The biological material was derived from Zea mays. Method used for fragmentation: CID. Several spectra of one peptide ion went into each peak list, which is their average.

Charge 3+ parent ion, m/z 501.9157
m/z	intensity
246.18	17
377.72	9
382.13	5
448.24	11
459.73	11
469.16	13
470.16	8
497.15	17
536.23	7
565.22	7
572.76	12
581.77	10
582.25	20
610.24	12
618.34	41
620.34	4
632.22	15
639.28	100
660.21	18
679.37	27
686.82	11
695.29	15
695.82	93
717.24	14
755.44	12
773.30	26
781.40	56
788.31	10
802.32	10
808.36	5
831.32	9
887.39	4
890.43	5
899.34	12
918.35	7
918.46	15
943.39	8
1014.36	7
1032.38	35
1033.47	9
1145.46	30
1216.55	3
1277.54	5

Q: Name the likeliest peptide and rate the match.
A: ILDEDHYGLSDVK
P(correct): 0.99

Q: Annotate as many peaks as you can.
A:
y2 246.18
internal EDH 382.13
y4 448.24
y8 2+ 459.73
internal DEDH 497.15
y10-H2O 2+ 572.76
y10 2+ 581.77
y6 618.34
y11 2+ 639.28
y12-H2O 2+ 686.82
y12 2+ 695.82
y7 781.40
y8 918.46
b8 943.39
y9 1033.47
y11 1277.54

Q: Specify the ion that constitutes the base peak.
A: m/z: 639.28 | Ion: y11 2+ | Description: the last 11 residues (DEDHYGLSDVK), charge 2+

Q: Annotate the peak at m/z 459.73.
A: The peak at m/z 459.73 comes from y8 2+, that is, the last 8 residues (HYGLSDVK), charge 2+.